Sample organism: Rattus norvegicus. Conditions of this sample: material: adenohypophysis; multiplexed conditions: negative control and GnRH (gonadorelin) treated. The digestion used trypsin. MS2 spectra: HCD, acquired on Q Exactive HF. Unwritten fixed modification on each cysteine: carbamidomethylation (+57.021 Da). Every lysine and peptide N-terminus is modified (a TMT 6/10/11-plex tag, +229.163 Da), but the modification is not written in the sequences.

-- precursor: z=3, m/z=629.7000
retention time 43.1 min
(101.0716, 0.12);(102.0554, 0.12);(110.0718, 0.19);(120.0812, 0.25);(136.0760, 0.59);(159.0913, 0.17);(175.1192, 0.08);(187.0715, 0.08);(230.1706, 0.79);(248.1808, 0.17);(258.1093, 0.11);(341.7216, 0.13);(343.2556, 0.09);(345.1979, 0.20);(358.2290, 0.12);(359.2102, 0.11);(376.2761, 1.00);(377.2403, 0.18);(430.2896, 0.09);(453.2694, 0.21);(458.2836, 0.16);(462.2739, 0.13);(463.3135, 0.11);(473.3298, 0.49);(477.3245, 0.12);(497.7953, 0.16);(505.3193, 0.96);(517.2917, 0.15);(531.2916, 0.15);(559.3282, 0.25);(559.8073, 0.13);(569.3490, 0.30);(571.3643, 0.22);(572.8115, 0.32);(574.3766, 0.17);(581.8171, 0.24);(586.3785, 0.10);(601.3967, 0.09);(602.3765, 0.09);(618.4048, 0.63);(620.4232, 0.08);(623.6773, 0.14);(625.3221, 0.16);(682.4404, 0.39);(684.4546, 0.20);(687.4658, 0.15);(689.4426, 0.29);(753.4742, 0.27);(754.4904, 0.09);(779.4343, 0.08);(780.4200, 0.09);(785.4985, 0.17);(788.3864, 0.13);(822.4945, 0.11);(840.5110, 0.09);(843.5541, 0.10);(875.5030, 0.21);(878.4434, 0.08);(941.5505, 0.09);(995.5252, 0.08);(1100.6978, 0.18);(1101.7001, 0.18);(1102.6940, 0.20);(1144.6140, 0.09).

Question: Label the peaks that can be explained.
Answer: y(1) 376.2761, y(2) 505.3193, y(3) 618.4048, y(4) 689.4426, y(6) 875.5030, b(1) 359.2102, b(3) 569.3490, b(4) 682.4404, b(5) 753.4742, b(6) 840.5110, b(7) 941.5505, b(6)-H2O 822.4945, int AGE 258.1093, Imm-E 102.0554, tag ion 230.1706

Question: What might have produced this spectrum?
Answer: EPILASTAGEAIEK - 99%

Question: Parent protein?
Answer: B-related factor 1 (Brf1, A6KBX3), residues 523 to 536.

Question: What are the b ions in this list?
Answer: b1, b3, b4, b5, b6 and b7.

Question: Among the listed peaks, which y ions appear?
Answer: y1, y2, y3, y4 and y6.

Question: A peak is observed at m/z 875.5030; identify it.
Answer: Ion: y(6). m/z: 875.5030. Corresponds to the last 6 residues (GEAIEK), charge 1+.